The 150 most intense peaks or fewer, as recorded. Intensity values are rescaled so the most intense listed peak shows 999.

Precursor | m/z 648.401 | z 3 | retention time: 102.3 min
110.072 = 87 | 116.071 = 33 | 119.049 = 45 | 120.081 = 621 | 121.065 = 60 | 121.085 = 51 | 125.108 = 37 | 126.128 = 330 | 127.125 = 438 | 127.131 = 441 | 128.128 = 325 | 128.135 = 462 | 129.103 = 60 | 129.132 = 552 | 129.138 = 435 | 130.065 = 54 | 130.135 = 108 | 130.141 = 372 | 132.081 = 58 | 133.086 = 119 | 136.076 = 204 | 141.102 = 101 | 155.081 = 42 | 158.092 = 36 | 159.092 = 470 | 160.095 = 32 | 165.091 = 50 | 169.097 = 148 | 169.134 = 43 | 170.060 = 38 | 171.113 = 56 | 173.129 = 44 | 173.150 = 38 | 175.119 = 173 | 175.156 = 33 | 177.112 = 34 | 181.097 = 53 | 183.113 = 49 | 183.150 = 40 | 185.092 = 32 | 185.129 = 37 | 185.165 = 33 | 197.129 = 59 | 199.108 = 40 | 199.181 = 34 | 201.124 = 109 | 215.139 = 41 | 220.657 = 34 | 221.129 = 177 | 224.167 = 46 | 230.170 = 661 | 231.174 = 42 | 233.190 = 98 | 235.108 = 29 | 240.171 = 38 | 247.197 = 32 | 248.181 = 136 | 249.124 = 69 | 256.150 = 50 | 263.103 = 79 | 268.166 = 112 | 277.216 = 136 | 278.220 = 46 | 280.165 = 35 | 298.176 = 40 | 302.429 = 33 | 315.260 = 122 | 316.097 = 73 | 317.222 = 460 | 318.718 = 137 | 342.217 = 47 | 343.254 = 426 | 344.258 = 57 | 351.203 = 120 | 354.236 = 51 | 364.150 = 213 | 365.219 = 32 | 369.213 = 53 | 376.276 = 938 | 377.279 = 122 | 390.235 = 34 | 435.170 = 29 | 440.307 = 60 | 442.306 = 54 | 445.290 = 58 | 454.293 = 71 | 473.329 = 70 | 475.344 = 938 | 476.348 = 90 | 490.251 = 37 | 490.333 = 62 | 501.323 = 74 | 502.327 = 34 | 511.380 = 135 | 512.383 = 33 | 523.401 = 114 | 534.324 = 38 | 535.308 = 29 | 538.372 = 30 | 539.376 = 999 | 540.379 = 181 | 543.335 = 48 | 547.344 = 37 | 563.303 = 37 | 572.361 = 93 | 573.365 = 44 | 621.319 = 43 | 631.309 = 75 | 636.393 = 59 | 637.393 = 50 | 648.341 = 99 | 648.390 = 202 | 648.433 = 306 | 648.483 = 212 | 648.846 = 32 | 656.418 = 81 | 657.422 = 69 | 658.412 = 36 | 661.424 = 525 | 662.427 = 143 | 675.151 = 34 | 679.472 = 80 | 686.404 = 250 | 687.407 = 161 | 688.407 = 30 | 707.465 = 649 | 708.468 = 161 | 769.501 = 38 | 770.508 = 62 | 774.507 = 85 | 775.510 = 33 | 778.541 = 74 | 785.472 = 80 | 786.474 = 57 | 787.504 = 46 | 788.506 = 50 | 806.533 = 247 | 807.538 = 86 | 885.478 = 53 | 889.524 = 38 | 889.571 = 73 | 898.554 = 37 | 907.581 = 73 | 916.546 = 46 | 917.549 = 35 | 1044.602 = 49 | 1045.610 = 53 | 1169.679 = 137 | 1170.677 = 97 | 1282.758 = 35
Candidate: [TMT6plex]-LPVPAVTFDLWVK[TMT6plex] (99%)
Chemical formula: C90[13C]8H153N17[15N]2O21
Monoisotopic mass: 1942.1698 Da
Share of listed intensity explained: 68%
Neutral mass: 1942.181 Da
Marked peaks:
- immonium F, 120.081
- immonium F 13C, 121.085
- tag reporter, 126.128
- tag reporter, 127.125
- tag reporter, 127.131
- tag reporter, 128.128
- tag reporter, 128.135
- tag reporter, 129.132
- tag reporter, 129.138
- tag reporter, 130.135
- tag reporter, 130.141
- internal PA-28, 141.102
- immonium W, 159.092
- immonium W 13C, 160.095
- internal PA, 169.097
- internal PV-28, 169.134
- internal AV, 171.113
- internal VT-28, 173.129
- internal VT-18, 183.113
- internal PV, 197.129
- internal VT, 201.124
- internal TF-28, 221.129
- cleaved tag, 230.170
- cleaved tag 13C, 231.174
- internal FD-28, 235.108
- internal TF, 249.124
- internal FD, 263.103
- internal VPA, 268.166
- a1, 315.260
- b1, 343.254
- b1 13C, 344.258
- internal TFD, 364.150
- internal PVPA, 365.219
- internal PAVT, 369.213
- y1, 376.276
- y1 13C, 377.279
- b2, 440.307
- y2, 475.344
- y2 13C, 476.348
- a3, 511.380
- a3 13C, 512.383
- b3, 539.376
- b3 13C, 540.379
- internal PAVTFD, 631.309
- y3, 661.424
- y3 13C, 662.427
- a5, 679.472
- b5, 707.465
- b5 13C, 708.468
- y4, 774.507
- y4 13C, 775.510
- a6, 778.541
- b6, 806.533
- b6 13C, 807.538
- b7-18, 889.571
- b7, 907.581
- b9, 1169.679
- b9 13C, 1170.677
- b10, 1282.758

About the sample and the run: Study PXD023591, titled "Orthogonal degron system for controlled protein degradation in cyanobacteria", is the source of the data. The sample was obtained from Synechococcus elongatus PCC 7942 = FACHB-805. Experimental condition: strain: PCC 7942; method: TMT labelling, nanoLC-MS/MS Q Exactive HF-X, HCD DDA; mixed conditions: uninduced, 2 h induced, 4 h induced degron system (3 replicates each). The digesting enzyme was trypsin.